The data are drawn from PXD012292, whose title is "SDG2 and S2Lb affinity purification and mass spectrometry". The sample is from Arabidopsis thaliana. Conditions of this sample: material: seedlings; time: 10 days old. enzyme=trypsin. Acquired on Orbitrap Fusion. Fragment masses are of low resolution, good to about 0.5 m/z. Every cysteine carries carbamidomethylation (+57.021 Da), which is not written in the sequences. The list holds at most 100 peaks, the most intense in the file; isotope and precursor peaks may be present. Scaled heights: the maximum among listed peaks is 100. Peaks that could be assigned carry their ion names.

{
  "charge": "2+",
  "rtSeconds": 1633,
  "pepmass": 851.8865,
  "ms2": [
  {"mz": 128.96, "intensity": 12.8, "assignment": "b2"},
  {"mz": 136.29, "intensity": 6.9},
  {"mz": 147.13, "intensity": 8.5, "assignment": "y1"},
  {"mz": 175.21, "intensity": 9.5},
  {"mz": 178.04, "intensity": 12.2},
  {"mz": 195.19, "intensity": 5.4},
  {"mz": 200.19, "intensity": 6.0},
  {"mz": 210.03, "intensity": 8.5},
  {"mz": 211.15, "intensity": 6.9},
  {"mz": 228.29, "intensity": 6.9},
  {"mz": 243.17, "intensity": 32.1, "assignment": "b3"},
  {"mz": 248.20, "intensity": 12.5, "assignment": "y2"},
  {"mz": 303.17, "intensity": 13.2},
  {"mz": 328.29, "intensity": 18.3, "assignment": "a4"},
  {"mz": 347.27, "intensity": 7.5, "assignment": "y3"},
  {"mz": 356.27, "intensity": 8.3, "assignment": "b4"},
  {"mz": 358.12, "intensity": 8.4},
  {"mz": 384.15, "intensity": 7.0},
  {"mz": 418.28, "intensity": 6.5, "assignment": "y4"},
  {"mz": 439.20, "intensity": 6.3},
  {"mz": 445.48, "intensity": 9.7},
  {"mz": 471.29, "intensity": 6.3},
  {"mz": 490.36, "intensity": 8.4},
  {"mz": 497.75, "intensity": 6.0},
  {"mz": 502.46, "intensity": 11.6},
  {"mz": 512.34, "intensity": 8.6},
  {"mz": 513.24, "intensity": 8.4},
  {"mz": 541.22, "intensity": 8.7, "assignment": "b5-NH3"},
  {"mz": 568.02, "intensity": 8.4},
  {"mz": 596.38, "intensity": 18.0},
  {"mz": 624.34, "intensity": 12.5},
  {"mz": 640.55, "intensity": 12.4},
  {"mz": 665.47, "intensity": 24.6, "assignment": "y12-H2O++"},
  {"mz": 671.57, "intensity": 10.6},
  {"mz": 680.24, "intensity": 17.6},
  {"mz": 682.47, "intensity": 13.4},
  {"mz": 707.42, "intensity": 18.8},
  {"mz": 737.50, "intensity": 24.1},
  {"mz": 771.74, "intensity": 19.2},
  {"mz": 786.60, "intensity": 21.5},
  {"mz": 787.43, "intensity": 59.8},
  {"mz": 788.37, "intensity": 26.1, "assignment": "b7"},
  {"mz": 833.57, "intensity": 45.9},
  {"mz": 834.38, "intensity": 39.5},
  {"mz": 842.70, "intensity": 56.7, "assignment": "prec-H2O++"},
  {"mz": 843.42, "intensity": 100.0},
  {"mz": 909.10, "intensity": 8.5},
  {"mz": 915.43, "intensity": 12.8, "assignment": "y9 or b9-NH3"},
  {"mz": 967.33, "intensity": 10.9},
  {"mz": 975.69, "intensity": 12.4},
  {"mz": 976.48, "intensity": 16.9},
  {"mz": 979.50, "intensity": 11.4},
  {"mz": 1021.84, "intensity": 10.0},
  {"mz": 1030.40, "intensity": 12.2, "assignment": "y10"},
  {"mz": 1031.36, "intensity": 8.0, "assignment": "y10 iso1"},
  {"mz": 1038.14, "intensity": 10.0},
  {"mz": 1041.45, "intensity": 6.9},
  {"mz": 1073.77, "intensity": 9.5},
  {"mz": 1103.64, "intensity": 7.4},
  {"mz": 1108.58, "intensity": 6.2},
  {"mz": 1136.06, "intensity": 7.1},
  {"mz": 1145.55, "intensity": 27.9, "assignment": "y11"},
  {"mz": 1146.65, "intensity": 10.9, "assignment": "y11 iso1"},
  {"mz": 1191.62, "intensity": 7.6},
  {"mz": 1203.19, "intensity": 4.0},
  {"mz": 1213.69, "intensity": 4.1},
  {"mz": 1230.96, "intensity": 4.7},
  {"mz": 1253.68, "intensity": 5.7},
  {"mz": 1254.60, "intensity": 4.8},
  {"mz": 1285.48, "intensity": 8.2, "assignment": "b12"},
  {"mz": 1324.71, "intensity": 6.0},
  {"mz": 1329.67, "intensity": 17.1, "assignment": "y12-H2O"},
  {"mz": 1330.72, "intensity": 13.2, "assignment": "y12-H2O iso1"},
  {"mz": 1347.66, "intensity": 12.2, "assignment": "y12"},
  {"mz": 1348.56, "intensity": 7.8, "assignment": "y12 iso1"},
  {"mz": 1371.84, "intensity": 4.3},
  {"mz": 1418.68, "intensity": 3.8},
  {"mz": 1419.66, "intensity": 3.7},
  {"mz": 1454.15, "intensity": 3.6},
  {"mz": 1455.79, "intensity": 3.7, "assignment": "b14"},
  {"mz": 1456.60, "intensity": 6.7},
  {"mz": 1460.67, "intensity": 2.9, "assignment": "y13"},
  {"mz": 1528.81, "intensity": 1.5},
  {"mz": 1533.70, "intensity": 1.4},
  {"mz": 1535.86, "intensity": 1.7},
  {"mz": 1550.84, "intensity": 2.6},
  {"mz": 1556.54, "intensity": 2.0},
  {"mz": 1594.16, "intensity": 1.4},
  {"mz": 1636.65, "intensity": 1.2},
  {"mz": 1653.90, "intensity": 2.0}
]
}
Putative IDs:
#1 GANLW[Oxidation]DDGSTHDAVTK: 90%
Calculated mass: 1701.7594 Da
Precursor error: -0.6 ppm
Explained intensity: 32%
Order not shown by the fragments: G1-A2, G8-D12